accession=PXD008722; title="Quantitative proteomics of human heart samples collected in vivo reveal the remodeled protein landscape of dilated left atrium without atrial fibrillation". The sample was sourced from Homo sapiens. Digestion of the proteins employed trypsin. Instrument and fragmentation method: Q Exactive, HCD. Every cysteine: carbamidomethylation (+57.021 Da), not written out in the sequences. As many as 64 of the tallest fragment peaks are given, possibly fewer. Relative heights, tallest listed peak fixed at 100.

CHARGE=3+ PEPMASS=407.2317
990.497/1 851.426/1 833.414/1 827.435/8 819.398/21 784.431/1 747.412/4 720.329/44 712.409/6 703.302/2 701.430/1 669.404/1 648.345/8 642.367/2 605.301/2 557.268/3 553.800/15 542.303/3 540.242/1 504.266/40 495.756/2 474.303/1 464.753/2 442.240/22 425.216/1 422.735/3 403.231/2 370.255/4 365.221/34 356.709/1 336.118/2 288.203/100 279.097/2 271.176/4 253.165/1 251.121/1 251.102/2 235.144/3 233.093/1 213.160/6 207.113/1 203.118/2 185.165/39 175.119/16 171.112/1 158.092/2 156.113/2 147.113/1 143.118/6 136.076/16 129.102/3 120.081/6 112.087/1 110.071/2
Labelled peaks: y1 +R = 175.119, y2 +I = 288.203, y3 +D = 403.231, y6(2+) +GIR = 365.221, y7(2+) +D = 422.735, y8(2+) +Y = 504.266, y9(2+) +V = 553.800, b2 +LV = 213.160, y1-17 = 158.092, y2-17 = 271.176, y4-17 = 542.303, y6-17 = 712.409, y6-17(2+) = 356.709, y7-17 = 827.435, y8-17 = 990.497, y8-17(2+) = 495.756, a2 = 185.165, internal GI-28 = 143.118, internal GI = 171.112, internal YD-28 = 251.102, internal YD = 279.097, internal YDG = 336.118, internal DGIR = 442.240, immonium R-17 = 112.087, immonium Y = 136.076
Candidates, best first:
  LVYDGIRDIR 99%
PTMs: none
Error: +1.0 ppm
Share of listed intensity explained: 73%
Bond coverage: 7 of 9
Protein match: Catenin alpha-1 (CTNNA1, P35221)
Protein positions: 617-626
Species: Homo sapiens
Observed mass: 1218.673 Da
Residues whose order the peaks leave open: G5-R7